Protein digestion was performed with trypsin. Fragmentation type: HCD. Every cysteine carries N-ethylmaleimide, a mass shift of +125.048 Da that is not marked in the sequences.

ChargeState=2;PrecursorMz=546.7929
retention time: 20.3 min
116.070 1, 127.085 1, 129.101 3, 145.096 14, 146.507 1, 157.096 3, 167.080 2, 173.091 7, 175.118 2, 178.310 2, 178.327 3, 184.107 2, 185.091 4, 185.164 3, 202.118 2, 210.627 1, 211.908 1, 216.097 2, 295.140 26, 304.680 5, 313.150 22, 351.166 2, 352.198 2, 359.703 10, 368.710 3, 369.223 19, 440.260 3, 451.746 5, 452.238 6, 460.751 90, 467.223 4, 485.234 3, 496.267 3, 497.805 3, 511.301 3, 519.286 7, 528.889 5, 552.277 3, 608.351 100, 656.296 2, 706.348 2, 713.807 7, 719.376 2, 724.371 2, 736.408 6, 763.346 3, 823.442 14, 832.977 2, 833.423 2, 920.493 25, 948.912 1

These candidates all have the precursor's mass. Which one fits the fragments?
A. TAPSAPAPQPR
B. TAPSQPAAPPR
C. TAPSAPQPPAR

Option B, TAPSQPAAPPR. Matched b and y ions per candidate: 8 for A, 14 for B and 9 for C.

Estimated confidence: almost certain
Interpreted peaks: a2 = 145.096, int(PS-CO) = 157.096, int(PS-H2O) = 167.080, b2 = 173.091, y1 = 175.118, int(PS) = 185.091, int(SQ) = 216.097, int(PSQ-H2O) = 295.140, y6²⁺ = 304.680, int(PSQ) = 313.150, y3-NH3 = 352.198, y7²⁺ = 368.710, y3 = 369.223, y4 = 440.260, y9-H2O²⁺ = 451.746, y9-NH3²⁺ = 452.238, y9²⁺ = 460.751, b5-H2O = 467.223, b5 = 485.234, y10²⁺ = 496.267, y5 = 511.301, int(PSQPAA) = 552.277, y6 = 608.351, b8-H2O = 706.348, y7-NH3 = 719.376, y7 = 736.408, y8 = 823.442, y9 = 920.493